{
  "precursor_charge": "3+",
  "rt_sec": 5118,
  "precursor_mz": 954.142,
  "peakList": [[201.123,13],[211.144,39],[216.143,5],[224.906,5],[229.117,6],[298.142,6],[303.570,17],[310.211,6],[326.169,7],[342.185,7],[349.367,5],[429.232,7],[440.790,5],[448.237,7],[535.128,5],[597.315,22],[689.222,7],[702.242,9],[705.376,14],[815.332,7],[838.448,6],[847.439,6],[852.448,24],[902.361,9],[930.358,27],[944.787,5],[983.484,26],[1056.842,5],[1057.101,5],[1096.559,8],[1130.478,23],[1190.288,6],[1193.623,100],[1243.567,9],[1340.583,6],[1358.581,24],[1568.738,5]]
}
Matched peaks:
201.123	a2
211.144	int PL
229.117	b2
298.142	b3-18
310.211	int PLV
326.169	int LDP
342.185	int PLM
429.232	b4
448.237	y4
597.315	y11^2
705.376	y7
852.448	y8
983.484	y9
1096.559	y10
1130.478	b10
1193.623	y11
1243.567	b11
1340.583	b12-18
1358.581	b12
1568.738	b14
Sequence: DISILQC(+47.98)HGDLDPLVPLMFGSLTAEK
Confidence: 35%
Competing matches: another sequence or form (65%)

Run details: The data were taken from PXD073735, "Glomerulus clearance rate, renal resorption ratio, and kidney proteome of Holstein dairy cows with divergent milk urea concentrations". Source organism: Bos taurus. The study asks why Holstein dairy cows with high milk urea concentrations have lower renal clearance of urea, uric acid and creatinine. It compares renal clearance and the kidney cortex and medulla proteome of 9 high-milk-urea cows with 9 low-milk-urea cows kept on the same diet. Sample details: strain: German Holstein; material: kidney cortex and medulla; medium: total mixed ration, 15% crude protein. The proteins had been digested by trypsin. MS instrument: Q Exactive HF.